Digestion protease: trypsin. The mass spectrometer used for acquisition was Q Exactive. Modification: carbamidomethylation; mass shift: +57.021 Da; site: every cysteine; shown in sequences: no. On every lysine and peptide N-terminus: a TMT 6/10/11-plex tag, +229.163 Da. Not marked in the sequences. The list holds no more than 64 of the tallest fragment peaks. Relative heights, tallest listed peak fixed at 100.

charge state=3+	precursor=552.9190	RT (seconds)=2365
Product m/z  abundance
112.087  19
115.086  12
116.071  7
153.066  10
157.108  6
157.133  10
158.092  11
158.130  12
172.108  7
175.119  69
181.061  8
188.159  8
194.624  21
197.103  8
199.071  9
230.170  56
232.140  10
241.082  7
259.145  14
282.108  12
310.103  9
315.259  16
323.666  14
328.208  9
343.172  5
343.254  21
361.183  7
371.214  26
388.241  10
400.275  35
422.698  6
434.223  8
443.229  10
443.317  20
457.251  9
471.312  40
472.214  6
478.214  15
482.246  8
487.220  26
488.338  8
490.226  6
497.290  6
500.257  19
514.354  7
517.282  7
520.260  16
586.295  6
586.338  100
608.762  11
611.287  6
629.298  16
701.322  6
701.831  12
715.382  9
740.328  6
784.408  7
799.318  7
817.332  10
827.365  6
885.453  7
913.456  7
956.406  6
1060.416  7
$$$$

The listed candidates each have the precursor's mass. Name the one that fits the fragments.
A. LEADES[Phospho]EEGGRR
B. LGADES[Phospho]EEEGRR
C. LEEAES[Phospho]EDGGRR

Result: B, LGADES[Phospho]EEEGRR. Matching b and y ions: 4 for A, 11 for B and 4 for C.

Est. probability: 0.99
Annotated peaks: 586.34 (b4), 175.12 (y1), 230.17 (tag ion), 471.31 (b3), 400.28 (b2), 487.22 (y8-H3PO4²⁺), 371.21 (y3-NH3), 194.62 (y3²⁺), 343.25 (b1), 443.32 (a3), 112.09 (imm(R-NH3)), 500.26 (y4-NH3), 629.30 (y5-NH3), 315.26 (a1), 520.26 (parent-H3PO4³⁺), 323.67 (y5²⁺), 259.15 (y4²⁺), 608.76 (y11-H3PO4²⁺), 158.09 (y1-NH3), 388.24 (y3), 715.38 (b5), 517.28 (y4), 784.41 (b6-H3PO4), 472.21 (internal EEGR), 422.70 (y7-H3PO4²⁺), 157.11 (y1-H2O), 343.17 (internal EGR)